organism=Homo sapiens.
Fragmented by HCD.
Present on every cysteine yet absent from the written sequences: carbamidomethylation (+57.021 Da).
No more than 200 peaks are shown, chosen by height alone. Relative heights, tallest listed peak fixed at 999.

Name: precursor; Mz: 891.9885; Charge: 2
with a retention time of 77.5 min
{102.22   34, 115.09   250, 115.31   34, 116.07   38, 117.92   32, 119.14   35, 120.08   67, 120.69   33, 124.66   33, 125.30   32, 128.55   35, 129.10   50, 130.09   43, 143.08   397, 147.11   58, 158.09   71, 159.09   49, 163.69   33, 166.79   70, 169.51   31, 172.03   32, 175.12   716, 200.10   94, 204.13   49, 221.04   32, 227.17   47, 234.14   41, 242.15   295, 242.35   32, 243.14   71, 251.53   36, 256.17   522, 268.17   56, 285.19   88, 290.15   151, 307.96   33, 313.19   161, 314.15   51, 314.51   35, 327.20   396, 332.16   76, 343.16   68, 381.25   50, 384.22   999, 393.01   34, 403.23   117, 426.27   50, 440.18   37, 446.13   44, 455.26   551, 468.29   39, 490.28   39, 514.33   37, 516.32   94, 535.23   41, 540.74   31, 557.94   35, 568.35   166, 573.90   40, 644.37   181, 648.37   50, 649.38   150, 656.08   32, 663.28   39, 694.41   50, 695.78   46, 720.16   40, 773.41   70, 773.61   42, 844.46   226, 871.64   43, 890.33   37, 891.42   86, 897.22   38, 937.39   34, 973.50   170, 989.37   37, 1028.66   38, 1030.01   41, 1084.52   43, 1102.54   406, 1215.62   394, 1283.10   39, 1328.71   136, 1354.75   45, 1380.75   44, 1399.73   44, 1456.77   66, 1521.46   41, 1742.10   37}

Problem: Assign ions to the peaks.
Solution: y1 +R = 175.12 | y2 +D = 290.15 | y3 +L = 403.23 | y4 +L = 516.32 | y5 +Q = 644.37 | y6 +E = 773.41 | y7 +A = 844.46 | y8 +E = 973.50 | y9 +E = 1102.54 | y10 +L = 1215.62 | y11 +L = 1328.71 | y13 +GA = 1456.77 | b1 +(carb)-V = 143.08 | b2 +L = 256.17 | b3 +A = 327.20 | b4 +G = 384.22 | b5 +A = 455.26 | b6 +L = 568.35 | y1-NH3 = 158.09 | y9-H2O = 1084.52 | a1 = 115.09 | internal-AGA = 200.10 | internal-LL = 227.17 | internal-QL = 242.15 | internal-LE = 243.14 | internal-LAGA = 313.19

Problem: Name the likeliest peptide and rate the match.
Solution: (carb)-VLAGALLEEAEQLLDR (99%)

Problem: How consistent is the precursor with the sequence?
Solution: The theoretical value, m/z 891.9834, yields a relative error of +5.7 ppm.

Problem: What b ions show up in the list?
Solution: b1, b2, b3, b4, b5 and b6.

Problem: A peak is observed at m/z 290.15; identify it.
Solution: You are looking at y2 at m/z 290.15, which corresponds to the last 2 residues (DR), charge 1+.